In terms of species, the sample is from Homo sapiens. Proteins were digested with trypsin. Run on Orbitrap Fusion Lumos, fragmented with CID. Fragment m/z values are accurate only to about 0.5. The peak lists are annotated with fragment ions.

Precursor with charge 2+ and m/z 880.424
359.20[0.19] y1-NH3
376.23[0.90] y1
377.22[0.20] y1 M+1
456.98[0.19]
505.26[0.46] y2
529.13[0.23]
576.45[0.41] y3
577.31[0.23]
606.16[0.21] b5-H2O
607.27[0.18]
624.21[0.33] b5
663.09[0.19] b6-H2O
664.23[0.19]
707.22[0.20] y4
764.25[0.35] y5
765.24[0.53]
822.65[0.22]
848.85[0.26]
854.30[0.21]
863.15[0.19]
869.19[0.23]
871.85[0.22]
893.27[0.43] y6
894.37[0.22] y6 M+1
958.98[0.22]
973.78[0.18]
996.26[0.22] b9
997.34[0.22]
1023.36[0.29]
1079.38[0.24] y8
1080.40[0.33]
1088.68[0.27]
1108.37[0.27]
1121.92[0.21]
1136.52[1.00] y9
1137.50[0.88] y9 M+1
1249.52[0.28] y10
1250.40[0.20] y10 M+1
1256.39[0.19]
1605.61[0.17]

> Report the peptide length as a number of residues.
It contains 14 residues.

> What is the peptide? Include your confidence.
TDFFIGGEEGMAEK[TMT6plex] (secure)

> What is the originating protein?
Nuclear migration protein nudC (NUDC, Q9Y266), residues 40 to 53.

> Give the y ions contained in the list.
y1, y2, y3, y4, y5, y6, y8, y9 and y10.

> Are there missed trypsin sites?
None present.

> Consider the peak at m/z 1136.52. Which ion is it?
At m/z 1136.52 the ion is y9, which denotes the last 9 residues (GGEEGMAEK), charge 1+.